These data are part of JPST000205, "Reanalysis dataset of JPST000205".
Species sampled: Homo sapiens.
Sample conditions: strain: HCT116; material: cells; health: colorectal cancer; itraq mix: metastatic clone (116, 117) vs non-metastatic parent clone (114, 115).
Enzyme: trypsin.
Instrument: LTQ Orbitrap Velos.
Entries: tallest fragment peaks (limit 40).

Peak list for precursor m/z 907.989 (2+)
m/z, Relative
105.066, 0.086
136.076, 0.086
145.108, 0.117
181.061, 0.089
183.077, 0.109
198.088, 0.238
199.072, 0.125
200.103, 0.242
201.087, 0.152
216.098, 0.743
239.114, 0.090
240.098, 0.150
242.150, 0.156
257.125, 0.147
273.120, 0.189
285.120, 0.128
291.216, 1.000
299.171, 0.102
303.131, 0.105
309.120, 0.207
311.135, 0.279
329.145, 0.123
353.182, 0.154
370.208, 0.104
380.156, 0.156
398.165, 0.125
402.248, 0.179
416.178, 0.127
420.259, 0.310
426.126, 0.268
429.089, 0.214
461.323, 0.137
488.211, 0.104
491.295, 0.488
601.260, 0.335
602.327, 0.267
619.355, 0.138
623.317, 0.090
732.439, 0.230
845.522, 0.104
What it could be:
- [+42.0106]-ASQSQGIQQLLQAEK[+144.1021] (99%)
Elemental formula: C74[13C]3H131N22[15N]O27 | Theoretical neutral mass: 1813.9656 Da | Matched intensity: 75% | Bond coverage: 10 of 14 | Precursor neutral mass: 1813.963 Da
Peak identities:
b2-H2O: 183.08
int SQ-H2O: 198.09
int QA: 200.10
b2: 201.09
int SQ: 216.10
int IQ: 242.15
int QQ: 257.13
int SQG: 273.12
int SQS-H2O: 285.12
y1: 291.22
int QGI: 299.17
int SQS: 303.13
b3-H2O: 311.14
b3: 329.15
int IQQ: 370.21
b4-H2O: 398.17
y2-H2O: 402.25
b4: 416.18
y2: 420.26
y3: 491.30
b6: 601.26
y4-NH3: 602.33
y4: 619.36
y5: 732.44
y6: 845.52